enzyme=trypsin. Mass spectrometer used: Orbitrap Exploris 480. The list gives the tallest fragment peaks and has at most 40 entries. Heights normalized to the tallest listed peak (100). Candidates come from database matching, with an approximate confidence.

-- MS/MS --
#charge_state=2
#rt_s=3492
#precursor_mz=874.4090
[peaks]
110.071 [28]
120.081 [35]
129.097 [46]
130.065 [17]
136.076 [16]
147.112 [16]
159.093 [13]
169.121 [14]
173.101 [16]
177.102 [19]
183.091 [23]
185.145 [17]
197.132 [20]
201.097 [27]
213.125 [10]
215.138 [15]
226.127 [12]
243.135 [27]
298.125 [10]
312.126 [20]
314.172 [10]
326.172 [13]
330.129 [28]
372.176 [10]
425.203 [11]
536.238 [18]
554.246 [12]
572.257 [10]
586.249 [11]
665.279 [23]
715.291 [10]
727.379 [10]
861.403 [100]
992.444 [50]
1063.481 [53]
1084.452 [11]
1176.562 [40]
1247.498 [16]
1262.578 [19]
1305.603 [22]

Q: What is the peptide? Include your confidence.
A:
#1 EAELELAMPVEMEEK: 0.99

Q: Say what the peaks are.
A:
147.112  y(1) +K
536.238  y(4) +MEE
665.279  y(5) +E
861.403  y(7) +PV
992.444  y(8) +M
1063.481  y(9) +A
1176.562  y(10) +L
1305.603  y(11) +E
330.129  b(3) +EAE
572.257  b(5) +LE
425.203  b(4)-H2O
554.246  b(5)-H2O
215.138  int. EL-CO
243.135  int. EL
314.172  int. AEL
326.172  int. PVE
372.176  int. ELE

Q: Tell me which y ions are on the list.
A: y1, y4, y5, y7, y8, y9, y10 and y11.

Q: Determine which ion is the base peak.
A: At m/z 861.403 the ion is y(7), which denotes the last 7 residues (PVEMEEK), charge 1+.